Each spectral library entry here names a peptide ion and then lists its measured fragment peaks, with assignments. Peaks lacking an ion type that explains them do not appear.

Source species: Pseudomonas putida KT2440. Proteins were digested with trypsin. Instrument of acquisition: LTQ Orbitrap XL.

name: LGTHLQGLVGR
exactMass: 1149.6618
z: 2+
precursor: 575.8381
MZ: [86.097,110.071,143.117,171.112,175.118,223.154,251.149,409.216,440.260,490.781,501.312,519.294,566.830,629.372,742.455]
y: [67,100,46,19,18,72,98,18,99,17,46,31,20,89,86]
ion: ["imm L/I","imm H","a2","b2","y1","HL-CO internal","HL internal","b4","y8++","y9++","y5","y10++","parent-H2O++","y6","y7"]
Conf.: very strong, 99%